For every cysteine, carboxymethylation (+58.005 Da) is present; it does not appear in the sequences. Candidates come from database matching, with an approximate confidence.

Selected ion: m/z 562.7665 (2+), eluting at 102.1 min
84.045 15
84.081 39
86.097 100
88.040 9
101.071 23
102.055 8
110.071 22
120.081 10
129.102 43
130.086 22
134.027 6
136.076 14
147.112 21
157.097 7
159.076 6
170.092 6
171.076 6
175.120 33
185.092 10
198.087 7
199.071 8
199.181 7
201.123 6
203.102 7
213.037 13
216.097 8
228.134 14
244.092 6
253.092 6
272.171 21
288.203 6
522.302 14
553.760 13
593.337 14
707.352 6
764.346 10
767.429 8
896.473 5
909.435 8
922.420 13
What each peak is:
imm(L/I) 86.097
y1 175.120
a1 101.071
imm(Q-NH3) 84.045
y5 593.337
y4 522.302
precursor-H2O^2 553.760
imm(F) 120.081
imm(D) 88.040
b2 216.097
b2-NH3 199.071
y8 909.435
b2-H2O 198.087
y2 288.203
AS internal 159.076
Leading candidate: QSDSNASFLR
Confidence: very likely
Monoisotopic mass: 1123.5258 Da; Error: -6.5 ppm; Matched intensity: 45%; Backbone bonds with an ion: 5 of 9; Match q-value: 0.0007

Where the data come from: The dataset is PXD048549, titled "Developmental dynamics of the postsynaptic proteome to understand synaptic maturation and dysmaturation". Species listed for the study: Callithrix jacchus and Mus musculus. Postsynaptic density purified by differential and sucrose gradient centrifugation; reduction, carboxymethylation, desalting, trypsin digestion; nano-LC C18 250 min gradient on Q Exactive HF-X, positive mode, top-10 data-dependent acquisition, label-free quantification. Recorded for this sample: health: normal; time: adult; extract: postsynaptic density fraction. Protease used: trypsin. Note that the data were acquired on Q Exactive HF-X with HCD fragmentation.